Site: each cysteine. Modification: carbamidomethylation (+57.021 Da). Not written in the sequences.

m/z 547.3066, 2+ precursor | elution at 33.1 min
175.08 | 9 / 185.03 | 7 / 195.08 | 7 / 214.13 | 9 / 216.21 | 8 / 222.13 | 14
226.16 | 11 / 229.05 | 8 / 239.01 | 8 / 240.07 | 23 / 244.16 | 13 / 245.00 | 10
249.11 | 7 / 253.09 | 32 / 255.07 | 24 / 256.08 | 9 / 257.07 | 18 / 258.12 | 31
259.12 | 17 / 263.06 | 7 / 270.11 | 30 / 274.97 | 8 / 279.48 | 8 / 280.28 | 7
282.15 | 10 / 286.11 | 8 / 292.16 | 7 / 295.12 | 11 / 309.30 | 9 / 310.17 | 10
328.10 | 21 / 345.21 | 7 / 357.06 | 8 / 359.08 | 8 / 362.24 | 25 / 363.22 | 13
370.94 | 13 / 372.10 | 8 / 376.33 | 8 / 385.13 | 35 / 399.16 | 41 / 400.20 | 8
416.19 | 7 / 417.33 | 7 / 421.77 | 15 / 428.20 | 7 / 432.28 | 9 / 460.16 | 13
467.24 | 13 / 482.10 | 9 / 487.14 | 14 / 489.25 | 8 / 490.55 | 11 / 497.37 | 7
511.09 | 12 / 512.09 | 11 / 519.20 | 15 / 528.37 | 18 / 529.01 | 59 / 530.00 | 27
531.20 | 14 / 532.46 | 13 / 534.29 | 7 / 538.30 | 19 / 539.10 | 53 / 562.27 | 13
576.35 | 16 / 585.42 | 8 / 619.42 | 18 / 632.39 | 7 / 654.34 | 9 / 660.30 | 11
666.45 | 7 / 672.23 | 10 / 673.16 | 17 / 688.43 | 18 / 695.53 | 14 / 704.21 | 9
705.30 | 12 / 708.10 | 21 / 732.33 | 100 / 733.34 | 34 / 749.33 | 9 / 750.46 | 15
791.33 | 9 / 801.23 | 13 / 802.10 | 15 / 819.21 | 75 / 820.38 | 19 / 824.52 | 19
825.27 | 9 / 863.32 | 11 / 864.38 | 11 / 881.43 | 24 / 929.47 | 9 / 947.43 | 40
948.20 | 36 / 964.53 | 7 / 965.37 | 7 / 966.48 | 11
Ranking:
- LREYGLSQK (99%)
Formula: C48H80N14O15; Calculated monoisotopic mass: 1092.5928 Da; Error: +5.4 ppm; Share of listed intensity explained: 28%; Bonds covered: 6 of 8; Protein: HTH-type transcriptional regulatory protein TyrR (tyrR, P07604); Protein positions: 501-509; Species: Escherichia coli; Observed mass: 1092.599 Da; Residues the ladder does not order: L1-R2, G5-L6
Fragment ions:
- b2-NH3, 253.09
- y2-H2O, 257.07
- b2, 270.11
- y2, 274.97
- y3-NH3, 345.21
- y3, 362.24
- b3, 399.16
- b3 isotope, 400.20
- a4, 534.29
- parent-H2O^2, 538.30
- parent-NH3^2, 539.10
- b4, 562.27
- b6, 732.33
- b6 isotope, 733.34
- b8-H2O, 929.47
- b8, 947.43

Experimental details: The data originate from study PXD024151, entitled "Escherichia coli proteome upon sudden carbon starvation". Source species: Escherichia coli. The peptides come from proteins digested with trypsin. Acquired on LTQ Orbitrap Elite with CID. The fragment scans are low resolution (about ±0.5 m/z).